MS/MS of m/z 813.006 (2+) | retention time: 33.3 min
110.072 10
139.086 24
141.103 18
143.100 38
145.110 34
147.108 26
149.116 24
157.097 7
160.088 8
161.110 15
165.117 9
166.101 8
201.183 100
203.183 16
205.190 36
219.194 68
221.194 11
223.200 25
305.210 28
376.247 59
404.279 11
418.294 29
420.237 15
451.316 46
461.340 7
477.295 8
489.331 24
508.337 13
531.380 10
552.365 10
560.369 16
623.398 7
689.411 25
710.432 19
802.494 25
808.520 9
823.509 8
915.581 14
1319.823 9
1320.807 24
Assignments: {"b1": 376.247, "y1": 451.316, "intact tag": 305.210, "b4": 689.411, "b5": 802.494, "b2": 489.331, "y4": 710.432, "b3": 560.369, "b6": 915.581, "y2": 552.365, "y5": 823.509, "a2": 461.340, "y3": 623.398}
Call: [iTRAQ8plex]-ALAELISATK[iTRAQ8plex] - 0.99
Mods: an iTRAQ 8-plex tag on the N-terminus and an iTRAQ 8-plex tag on K10 | Elemental formula: C59[13C]14H129N17[15N]2O21 | Intensity explained: 32% | Cleavages seen: 9 of 9 | Neutral mass: 1623.997 Da

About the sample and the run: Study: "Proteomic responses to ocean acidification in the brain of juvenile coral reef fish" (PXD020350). Material from Acanthochromis polyacanthus was analysed. Digest: trypsin. The data come from Q Exactive HF.